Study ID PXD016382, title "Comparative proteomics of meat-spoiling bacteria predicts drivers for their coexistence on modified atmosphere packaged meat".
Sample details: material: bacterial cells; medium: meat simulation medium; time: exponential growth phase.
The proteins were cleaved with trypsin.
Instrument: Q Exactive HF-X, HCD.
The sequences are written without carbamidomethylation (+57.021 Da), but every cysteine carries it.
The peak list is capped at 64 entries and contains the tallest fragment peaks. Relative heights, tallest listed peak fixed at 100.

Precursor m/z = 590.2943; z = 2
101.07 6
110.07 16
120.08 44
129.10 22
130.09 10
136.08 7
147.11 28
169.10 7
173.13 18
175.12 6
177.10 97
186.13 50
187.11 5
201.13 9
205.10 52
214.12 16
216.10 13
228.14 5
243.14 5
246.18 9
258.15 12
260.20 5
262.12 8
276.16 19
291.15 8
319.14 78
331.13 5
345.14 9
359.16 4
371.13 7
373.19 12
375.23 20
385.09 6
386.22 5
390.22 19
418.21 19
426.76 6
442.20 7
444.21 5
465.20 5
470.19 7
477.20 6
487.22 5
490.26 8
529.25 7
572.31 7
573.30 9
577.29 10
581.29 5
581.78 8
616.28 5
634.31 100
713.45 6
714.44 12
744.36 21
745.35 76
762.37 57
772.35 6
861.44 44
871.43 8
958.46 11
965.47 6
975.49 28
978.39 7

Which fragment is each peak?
{"y1": 147.11, "y2": 276.16, "y3": 375.23, "y4": 490.26, "y5": 577.29, "y6": 634.31, "y7": 762.37, "y8": 861.44, "y9": 975.49, "b2": 205.10, "b3": 319.14, "b4": 418.21, "y1-H2O": 129.10, "y1-NH3": 130.09, "y2-H2O": 258.15, "y7-H2O": 744.36, "y7-NH3": 745.35, "y9-NH3": 958.46, "b5-NH3": 529.25, "a2": 177.10, "a3": 291.15, "a4": 390.22, "precursor-H2O^2": 581.29, "precursor-NH3^2": 581.78, "int. NV-CO": 186.13, "int. NV": 214.12, "int. VQ": 228.14, "int. FN": 262.12, "int. GSDV": 359.16, "Q immonium": 101.07, "F immonium": 120.08}

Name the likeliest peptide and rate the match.
GFNVQGSDVEK [high, 99%]

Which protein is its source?
UDP-N-acetylmuramate--L-alanine ligase (murC, A0AAW8RB66, Carnobacterium divergens), residues 28 to 38.